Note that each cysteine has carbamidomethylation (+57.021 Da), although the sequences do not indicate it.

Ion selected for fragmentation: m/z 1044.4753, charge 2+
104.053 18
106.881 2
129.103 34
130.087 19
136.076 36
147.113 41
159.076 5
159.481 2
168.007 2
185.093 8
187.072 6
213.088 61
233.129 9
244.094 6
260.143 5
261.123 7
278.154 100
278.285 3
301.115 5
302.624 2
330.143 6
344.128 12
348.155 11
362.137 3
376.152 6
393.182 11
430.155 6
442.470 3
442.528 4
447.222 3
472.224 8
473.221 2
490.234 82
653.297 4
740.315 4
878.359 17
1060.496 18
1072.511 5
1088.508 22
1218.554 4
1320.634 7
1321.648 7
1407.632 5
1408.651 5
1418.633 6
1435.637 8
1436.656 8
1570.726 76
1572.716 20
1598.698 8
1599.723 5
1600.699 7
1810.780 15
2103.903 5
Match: DANEYERPLPYSYPDMK
Estimated probability: 99%
Modified residues: none
Theoretical neutral mass: 2086.9306 Da
Mass error: +2.6 ppm
Cleavages seen: 11 of 16
Stretches of unproven order: D1-A2, Y5-R7, P8-L9, P10-Y11
Interpreted peaks: y1 (147.11), y2 (278.15), y3 (393.18), y4 (490.23), y5 (653.30), y6 (740.32), b2 (187.07), b3 (301.12), b4 (430.16), b7 (878.36), b9 (1088.51), b12 (1435.64), b13 (1598.70), b15 (1810.78), y1-H2O (129.10), y1-NH3 (130.09), y2-H2O (260.14), y2-NH3 (261.12), y3-NH3 (376.15), y4-H2O (472.22), b12-NH3 (1418.63), a2 (159.08), a13 (1570.73), int. PD-CO (185.09), int. PD (213.09), int. NE (244.09), int. PYS-H2O (330.14), int. PDM (344.13), int. PYS (348.16), imm. M (104.05), imm. Y (136.08)

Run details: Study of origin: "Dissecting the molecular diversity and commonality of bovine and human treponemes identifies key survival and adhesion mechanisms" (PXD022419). Digestion enzyme: trypsin. MS instrument: Q Exactive.